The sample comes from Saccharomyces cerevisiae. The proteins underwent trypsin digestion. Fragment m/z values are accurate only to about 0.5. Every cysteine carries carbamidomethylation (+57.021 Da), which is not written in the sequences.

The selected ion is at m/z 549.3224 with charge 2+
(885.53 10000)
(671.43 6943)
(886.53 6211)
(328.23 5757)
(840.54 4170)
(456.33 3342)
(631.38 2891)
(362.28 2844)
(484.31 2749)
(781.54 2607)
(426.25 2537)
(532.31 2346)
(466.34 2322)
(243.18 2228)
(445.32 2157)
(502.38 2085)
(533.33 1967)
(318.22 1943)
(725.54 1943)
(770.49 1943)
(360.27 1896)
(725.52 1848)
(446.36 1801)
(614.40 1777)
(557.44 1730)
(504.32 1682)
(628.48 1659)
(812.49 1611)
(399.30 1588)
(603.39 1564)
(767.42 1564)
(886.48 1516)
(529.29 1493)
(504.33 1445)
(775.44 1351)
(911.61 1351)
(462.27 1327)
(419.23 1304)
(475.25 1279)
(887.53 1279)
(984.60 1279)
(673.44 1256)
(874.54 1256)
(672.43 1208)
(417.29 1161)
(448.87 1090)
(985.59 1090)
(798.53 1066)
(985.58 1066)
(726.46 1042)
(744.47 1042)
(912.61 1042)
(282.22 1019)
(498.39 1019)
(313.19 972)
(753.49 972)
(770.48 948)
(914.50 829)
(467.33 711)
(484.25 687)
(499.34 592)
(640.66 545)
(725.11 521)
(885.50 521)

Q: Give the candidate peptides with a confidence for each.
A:
1) LVDVGFLVVH	very strong

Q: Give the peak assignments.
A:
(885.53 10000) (y8)
(671.43 6943) (y6)
(886.53 6211) (unassigned)
(328.23 5757) (b3)
(840.54 4170) (unassigned)
(456.33 3342) (a5)
(631.38 2891) (b6)
(362.28 2844) (unassigned)
(484.31 2749) (b5)
(781.54 2607) (unassigned)
(426.25 2537) (unassigned)
(532.31 2346) (unassigned)
(466.34 2322) (b5-H2O)
(243.18 2228) (unassigned)
(445.32 2157) (unassigned)
(502.38 2085) (unassigned)
(533.33 1967) (unassigned)
(318.22 1943) (unassigned)
(725.54 1943) (unassigned)
(770.49 1943) (y7)
(360.27 1896) (unassigned)
(725.52 1848) (unassigned)
(446.36 1801) (unassigned)
(614.40 1777) (y5)
(557.44 1730) (unassigned)
(504.32 1682) (unassigned)
(628.48 1659) (unassigned)
(812.49 1611) (unassigned)
(399.30 1588) (a4)
(603.39 1564) (unassigned)
(767.42 1564) (unassigned)
(886.48 1516) (y8 M+1)
(529.29 1493) (unassigned)
(504.33 1445) (unassigned)
(775.44 1351) (unassigned)
(911.61 1351) (unassigned)
(462.27 1327) (unassigned)
(419.23 1304) (unassigned)
(475.25 1279) (unassigned)
(887.53 1279) (unassigned)
(984.60 1279) (y9)
(673.44 1256) (unassigned)
(874.54 1256) (unassigned)
(672.43 1208) (y6 M+1)
(417.29 1161) (unassigned)
(448.87 1090) (unassigned)
(985.59 1090) (unassigned)
(798.53 1066) (unassigned)
(985.58 1066) (unassigned)
(726.46 1042) (unassigned)
(744.47 1042) (b7)
(912.61 1042) (unassigned)
(282.22 1019) (unassigned)
(498.39 1019) (unassigned)
(313.19 972) (unassigned)
(753.49 972) (unassigned)
(770.48 948) (unassigned)
(914.50 829) (unassigned)
(467.33 711) (y4)
(484.25 687) (unassigned)
(499.34 592) (unassigned)
(640.66 545) (unassigned)
(725.11 521) (unassigned)
(885.50 521) (unassigned)

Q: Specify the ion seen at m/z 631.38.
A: That peak, m/z 631.38, is b6: the first 6 residues (LVDVGF), charge 1+.

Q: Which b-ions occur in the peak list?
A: b3, b5, b6 and b7.